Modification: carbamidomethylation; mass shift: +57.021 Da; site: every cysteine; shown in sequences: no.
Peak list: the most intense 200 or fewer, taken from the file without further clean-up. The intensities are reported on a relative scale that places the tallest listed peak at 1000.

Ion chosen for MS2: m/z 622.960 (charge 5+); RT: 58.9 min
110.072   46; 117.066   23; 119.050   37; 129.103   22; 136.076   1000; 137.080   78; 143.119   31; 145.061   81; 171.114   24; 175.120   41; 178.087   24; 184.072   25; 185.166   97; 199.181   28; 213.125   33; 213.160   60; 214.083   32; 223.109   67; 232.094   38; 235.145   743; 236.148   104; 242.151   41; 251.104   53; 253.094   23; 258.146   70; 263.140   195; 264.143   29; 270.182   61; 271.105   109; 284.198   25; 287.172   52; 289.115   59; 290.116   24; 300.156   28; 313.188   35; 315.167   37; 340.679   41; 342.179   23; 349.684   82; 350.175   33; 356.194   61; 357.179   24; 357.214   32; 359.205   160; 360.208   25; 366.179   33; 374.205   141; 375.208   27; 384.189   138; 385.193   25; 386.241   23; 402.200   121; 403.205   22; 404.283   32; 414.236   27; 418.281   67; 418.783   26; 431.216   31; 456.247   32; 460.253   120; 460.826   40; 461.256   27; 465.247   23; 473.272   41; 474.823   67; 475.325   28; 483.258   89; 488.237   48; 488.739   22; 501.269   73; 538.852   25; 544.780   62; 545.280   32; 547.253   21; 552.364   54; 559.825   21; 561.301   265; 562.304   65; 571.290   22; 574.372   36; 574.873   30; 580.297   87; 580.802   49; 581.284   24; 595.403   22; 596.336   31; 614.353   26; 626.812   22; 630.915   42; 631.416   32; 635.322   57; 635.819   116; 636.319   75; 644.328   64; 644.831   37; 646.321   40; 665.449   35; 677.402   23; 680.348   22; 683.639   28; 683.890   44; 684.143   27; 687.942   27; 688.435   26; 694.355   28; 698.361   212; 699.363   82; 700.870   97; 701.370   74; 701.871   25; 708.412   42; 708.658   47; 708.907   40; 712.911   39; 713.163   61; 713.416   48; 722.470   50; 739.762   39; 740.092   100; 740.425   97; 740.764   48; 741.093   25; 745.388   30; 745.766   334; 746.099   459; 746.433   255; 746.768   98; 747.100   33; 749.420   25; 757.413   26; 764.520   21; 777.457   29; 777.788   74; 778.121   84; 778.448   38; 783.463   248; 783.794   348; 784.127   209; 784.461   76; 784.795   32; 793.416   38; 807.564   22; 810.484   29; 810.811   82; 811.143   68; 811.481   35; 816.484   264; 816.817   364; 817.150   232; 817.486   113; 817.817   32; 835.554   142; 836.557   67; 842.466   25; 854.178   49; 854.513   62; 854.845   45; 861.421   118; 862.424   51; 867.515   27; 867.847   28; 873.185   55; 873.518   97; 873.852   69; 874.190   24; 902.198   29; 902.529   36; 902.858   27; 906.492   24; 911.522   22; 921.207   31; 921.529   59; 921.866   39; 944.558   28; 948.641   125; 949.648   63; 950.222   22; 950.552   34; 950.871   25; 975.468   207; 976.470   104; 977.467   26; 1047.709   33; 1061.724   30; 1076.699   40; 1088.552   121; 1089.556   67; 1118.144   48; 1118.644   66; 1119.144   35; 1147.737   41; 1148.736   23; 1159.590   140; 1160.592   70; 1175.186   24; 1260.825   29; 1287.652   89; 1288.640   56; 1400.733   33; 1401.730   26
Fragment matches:
* 175.120 = y1 +R
* 359.205 = y3 +PS
* 460.253 = y4 +T
* 561.301 = y5 +T
* 698.361 = y6 +H
* 349.684 = y6++
* 861.421 = y7 +Y
* 431.216 = y7++
* 975.468 = y8 +N
* 488.237 = y8++
* 1088.552 = y9 +L
* 544.780 = y9++
* 1159.590 = y10 +A
* 580.297 = y10++
* 1287.652 = y11 +Q
* 644.328 = y11++
* 1400.733 = y12 +I
* 700.870 = y12++
* 757.413 = y13++ +I
* 842.466 = y15++ +GL
* 713.416 = y19+++
* 1118.144 = y20++ +P
* 745.766 = y20+++
* 783.463 = y21+++ +L
* 816.484 = y22+++ +V
* 854.178 = y23+++ +L
* 873.185 = y24+++ +G
* 902.198 = y25+++ +S
* 921.207 = y26+++ +G
* 950.222 = y27+++ +S
* 263.140 = b2 +VY
* 350.175 = b3 +S
* 342.179 = y3-NH3
* 680.348 = y6-H2O
* 340.679 = y6-H2O++
* 571.290 = y10-H2O++
* 635.322 = y11-H2O++
* 635.819 = y11-NH3++
* 646.321 = b7-H2O
* 745.388 = b8-H2O
* 235.145 = a2
* 778.448 = precursor++++
* 117.066 = int SG-CO
* 143.119 = int GL-CO
* 145.061 = int SG
* 171.114 = int GL
* 185.166 = int LV-CO
* 213.160 = int LV
* 214.083 = int SGS-H2O
* 223.109 = int YS-CO
* 232.094 = int SGS
* 242.151 = int IQ
* 251.104 = int YS
* 258.146 = int SGL
* 270.182 = int GLV
* 284.198 = int GLI
* 289.115 = int SGSG
* 300.156 = int TTP
* 313.188 = int IQA
* 315.167 = int GSGL
* 357.214 = int SGLV
* 552.364 = int PARVK
* 110.072 = H immonium
* 136.076 = Y immonium
* 137.080 = Y immonium isotope
* 236.148 = a2 isotope
* 264.143 = b2 isotope
* 290.116 = int SGSG isotope
* 360.208 = y3 isotope
* 461.256 = y4 isotope
* 488.739 = y8++ isotope
* 545.280 = y9++ isotope
* 562.304 = y5 isotope
* 580.802 = y10++ isotope
* 636.319 = y11-NH3++ isotope
* 644.831 = y11++ isotope
* 699.363 = y6 isotope
* 701.370 = y12++ isotope
* 701.871 = y12++ 2nd isotope
* 746.099 = y20+++ isotope
* 746.433 = y20+++ 2nd isotope
* 746.768 = y20+++ 3rd isotope
* 783.794 = y21+++ isotope
* 784.127 = y21+++ 2nd isotope
* 784.461 = y21+++ 3rd isotope
* 816.817 = y22+++ isotope
* 817.150 = y22+++ 2nd isotope
* 817.486 = y22+++ 3rd isotope
* 854.513 = y23+++ isotope
* 854.845 = y23+++ 2nd isotope
* 862.424 = y7 isotope
* 873.518 = y24+++ isotope
* 873.852 = y24+++ 2nd isotope
* 874.190 = y24+++ 3rd isotope
* 902.529 = y25+++ isotope
* 902.858 = y25+++ 2nd isotope
* 950.552 = y27+++ isotope
* 976.470 = y8 isotope
* 977.467 = y8 2nd isotope
* 1089.556 = y9 isotope
* 1118.644 = y20++ isotope
* 1119.144 = y20++ 2nd isotope
* 1160.592 = y10 isotope
* 1401.730 = y12 isotope
Peptide call: VYSGSGLVLPARVKGLIIQALNYHTTPSR, confident, 99%
Mods: none
Elemental formula: C141H232N40O39
Calculated mass: 3109.7400 Da
Explained intensity: 71%
Bond coverage: 22 of 28
Protein match: Kelch-like protein 34 (KLHL34, Q8N239)
Precursor neutral mass: 3109.764 Da

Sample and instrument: Sample species: Homo sapiens. The proteins were cleaved with trypsin. Note that fragmentation was by HCD.